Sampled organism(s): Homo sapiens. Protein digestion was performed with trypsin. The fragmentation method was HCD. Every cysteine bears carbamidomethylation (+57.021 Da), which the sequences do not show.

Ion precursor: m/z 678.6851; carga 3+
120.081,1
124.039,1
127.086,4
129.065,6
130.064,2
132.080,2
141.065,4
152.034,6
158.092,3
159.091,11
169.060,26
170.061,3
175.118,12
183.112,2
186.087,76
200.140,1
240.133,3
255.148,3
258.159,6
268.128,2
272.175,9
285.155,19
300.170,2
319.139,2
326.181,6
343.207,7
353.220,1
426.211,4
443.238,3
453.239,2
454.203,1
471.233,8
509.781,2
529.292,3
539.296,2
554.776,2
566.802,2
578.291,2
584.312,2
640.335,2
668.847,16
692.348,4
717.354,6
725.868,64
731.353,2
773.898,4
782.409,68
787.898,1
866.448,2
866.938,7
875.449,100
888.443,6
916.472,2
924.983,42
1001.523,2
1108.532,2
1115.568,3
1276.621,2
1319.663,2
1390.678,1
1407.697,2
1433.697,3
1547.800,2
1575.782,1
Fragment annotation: y1 at 175.118, y3 at 343.207, y4 at 529.292, y5 at 692.348, y7(2+) at 453.239, y8(2+) at 509.781, y9(2+) at 566.802, y10(2+) at 640.335, y11(2+) at 668.847, y12(2+) at 725.868, y13(2+) at 782.409, y14(2+) at 875.449, y15(2+) at 924.983, b2 at 186.087, b3 at 285.155, b4 at 471.233, b5 at 584.312, y3-NH3 at 326.181, y7-NH3 at 888.443, y8-NH3 at 1001.523, y9-NH3 at 1115.568, y11-NH3 at 1319.663, y12-NH3 at 1433.697, y12-NH3(2+) at 717.354, y13-NH3(2+) at 773.898, y14-NH3(2+) at 866.938, y15-NH3(2+) at 916.472, b2-NH3 at 169.060, b3-NH3 at 268.128, b4-NH3 at 454.203, a2 at 158.092, a4 at 443.238, internal-WI-CO at 272.175, internal-WI at 300.170, internal-NGF at 319.139, Imm-F at 120.081, Imm-W at 159.091, b2-NH3 iso1 at 170.061
Assignment: GQVWINGFNLGRYWPAR
Conf.: very high
Also possible: -
Mods: none | Formula: C96H136N28O22 | Monoisotopic mass: 2033.0384 Da | Precursor error: -2.4 ppm | Bond coverage: 13 of 16 | Taxon: Homo sapiens | Residues whose order the peaks leave open: G1-Q2, G11-R12, P15-A16